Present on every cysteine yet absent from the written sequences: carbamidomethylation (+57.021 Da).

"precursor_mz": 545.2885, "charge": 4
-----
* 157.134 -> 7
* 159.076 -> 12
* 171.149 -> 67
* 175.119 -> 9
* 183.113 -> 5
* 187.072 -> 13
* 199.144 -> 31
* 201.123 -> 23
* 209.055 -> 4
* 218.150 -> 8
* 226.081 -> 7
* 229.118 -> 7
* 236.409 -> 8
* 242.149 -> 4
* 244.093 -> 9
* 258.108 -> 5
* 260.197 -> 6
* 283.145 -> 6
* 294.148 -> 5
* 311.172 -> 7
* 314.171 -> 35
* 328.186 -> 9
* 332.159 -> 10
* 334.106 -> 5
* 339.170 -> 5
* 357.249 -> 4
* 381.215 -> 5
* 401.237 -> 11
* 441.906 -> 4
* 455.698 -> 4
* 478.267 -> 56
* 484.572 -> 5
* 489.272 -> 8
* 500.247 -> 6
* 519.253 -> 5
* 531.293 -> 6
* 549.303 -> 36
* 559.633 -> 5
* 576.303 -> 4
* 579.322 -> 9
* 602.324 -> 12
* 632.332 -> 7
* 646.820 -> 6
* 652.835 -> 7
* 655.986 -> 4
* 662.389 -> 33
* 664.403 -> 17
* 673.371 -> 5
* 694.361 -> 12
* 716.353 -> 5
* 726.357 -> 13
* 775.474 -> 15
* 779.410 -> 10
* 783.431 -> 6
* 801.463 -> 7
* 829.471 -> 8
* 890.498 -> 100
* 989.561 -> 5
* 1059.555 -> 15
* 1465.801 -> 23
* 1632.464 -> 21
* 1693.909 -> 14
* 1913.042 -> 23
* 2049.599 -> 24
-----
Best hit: ENIQEVVGHITEGVCRPLK
Reliability: 90%
PTMs: only the fixed ones; Elemental formula: C93H156N28O30S; Calculated monoisotopic mass: 2177.1263 Da; Precursor mass error: -0.6 ppm; Share of listed intensity explained: 11%; Cleavages seen: 7 of 18; Protein's organism: Rattus norvegicus
Peak identities:
-----
* 157.134 -> 7 = ?
* 159.076 -> 12 = ?
* 171.149 -> 67 = ?
* 175.119 -> 9 = ?
* 183.113 -> 5 = ?
* 187.072 -> 13 = ?
* 199.144 -> 31 = ?
* 201.123 -> 23 = ?
* 209.055 -> 4 = ?
* 218.150 -> 8 = ?
* 226.081 -> 7 = b2-H2O
* 229.118 -> 7 = ?
* 236.409 -> 8 = ?
* 242.149 -> 4 = ?
* 244.093 -> 9 = b2
* 258.108 -> 5 = ?
* 260.197 -> 6 = y2
* 283.145 -> 6 = ?
* 294.148 -> 5 = ?
* 311.172 -> 7 = ?
* 314.171 -> 35 = ?
* 328.186 -> 9 = ?
* 332.159 -> 10 = ?
* 334.106 -> 5 = ?
* 339.170 -> 5 = b3-H2O
* 357.249 -> 4 = y3
* 381.215 -> 5 = ?
* 401.237 -> 11 = ?
* 441.906 -> 4 = ?
* 455.698 -> 4 = ?
* 478.267 -> 56 = ?
* 484.572 -> 5 = ?
* 489.272 -> 8 = y13^3
* 500.247 -> 6 = ?
* 519.253 -> 5 = ?
* 531.293 -> 6 = ?
* 549.303 -> 36 = ?
* 559.633 -> 5 = ?
* 576.303 -> 4 = ?
* 579.322 -> 9 = ?
* 602.324 -> 12 = ?
* 632.332 -> 7 = ?
* 646.820 -> 6 = ?
* 652.835 -> 7 = ?
* 655.986 -> 4 = ?
* 662.389 -> 33 = ?
* 664.403 -> 17 = ?
* 673.371 -> 5 = ?
* 694.361 -> 12 = ?
* 716.353 -> 5 = ?
* 726.357 -> 13 = ?
* 775.474 -> 15 = ?
* 779.410 -> 10 = ?
* 783.431 -> 6 = ?
* 801.463 -> 7 = ?
* 829.471 -> 8 = y7
* 890.498 -> 100 = ?
* 989.561 -> 5 = ?
* 1059.555 -> 15 = y9
* 1465.801 -> 23 = y13
* 1632.464 -> 21 = ?
* 1693.909 -> 14 = y15
* 1913.042 -> 23 = ?
* 2049.599 -> 24 = ?
-----
Apparently also in the isolation window: VVDLLAPYAK, charge 2, m/z 544.82; its peaks: 199.144 is b2, 218.150 is y2, 314.171 is b3, 381.215 is y3, 478.267 is y4, 549.303 is y5, 662.389 is y6, 775.474 is y7, 890.498 is y8, 989.561 is y9

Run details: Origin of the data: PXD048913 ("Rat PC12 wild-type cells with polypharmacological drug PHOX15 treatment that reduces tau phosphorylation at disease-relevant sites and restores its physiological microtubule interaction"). Taxonomy: Rattus norvegicus. Protease used: trypsin. Measured on Q Exactive.